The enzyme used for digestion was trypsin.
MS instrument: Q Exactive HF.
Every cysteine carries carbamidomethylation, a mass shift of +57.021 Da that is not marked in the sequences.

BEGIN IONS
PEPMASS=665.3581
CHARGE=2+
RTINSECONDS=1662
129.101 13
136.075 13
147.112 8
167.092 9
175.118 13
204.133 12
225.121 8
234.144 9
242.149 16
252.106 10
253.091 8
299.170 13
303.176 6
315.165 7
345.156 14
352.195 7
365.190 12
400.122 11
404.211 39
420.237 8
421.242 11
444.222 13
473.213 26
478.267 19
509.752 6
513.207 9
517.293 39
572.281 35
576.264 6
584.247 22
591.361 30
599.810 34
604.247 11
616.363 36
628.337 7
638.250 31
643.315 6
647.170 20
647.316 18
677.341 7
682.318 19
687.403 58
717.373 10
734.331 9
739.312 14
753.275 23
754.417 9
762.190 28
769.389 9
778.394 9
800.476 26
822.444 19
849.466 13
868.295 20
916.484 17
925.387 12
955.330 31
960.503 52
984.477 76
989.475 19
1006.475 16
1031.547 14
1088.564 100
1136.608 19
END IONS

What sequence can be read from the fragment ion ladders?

The neutral mass calculated from the precursor m/z 665.3581 and charge 2+ is 1328.702 Da.

The y-ion series, read from the C-terminus, with a start of 19.018 (water plus a proton):
y1 147.112: +128.094 = K
y2 204.133: +57.021 = G
y4 404.211: +200.078 = perhaps A + E (order unknown)
y5 517.293: +113.082 = L/I
y6 616.363: +99.070 = V
y7 687.403: +71.040 = A
y8 800.476: +113.073 = L/I
y9 960.503: +160.027 = C(+57.02)
y10 1031.547: +71.044 = A
y11 1088.564: +57.017 = G
Remainder from the last y ion to MH+: 241.14 = perhaps L/I + Q (order unknown)

b ions in order from the N-terminus, measured from a proton (1.007):
b2 242.149: +241.142 = perhaps L/I + Q (order unknown)
b3 299.170: +57.021 = G
b ion 643.315: +344.145 = a gap of unknown composition

Combined: [241.142 Da]GACLAVL[200.078 Da]GK. These steps give only the mass of each gap. I and L are not distinguished.

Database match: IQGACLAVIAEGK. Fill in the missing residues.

IQ weighs 241.143, for the gap of 241.142.
AE weighs 200.080, for the gap of 200.078.
Total: 1328.712 Da calculated, 1328.702 Da from the precursor.

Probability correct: 0.99
Fragment assignments:
1088.564	y11+
687.403	y7+
960.503	y9+
404.211	y4+
517.293	y5+
616.363	y6+
599.810	y12-H2O++
800.476	y8+
242.149	b2+
1031.547	y10+
345.156	internal-ACL
129.101	y1-H2O+
299.170	b3+
444.222	internal-CLAV
204.133	y2+
513.207	b5-NH3+
225.121	b2-NH3+
147.112	y1+
352.195	b4-H2O+
315.165	y3-H2O+
643.315	b6+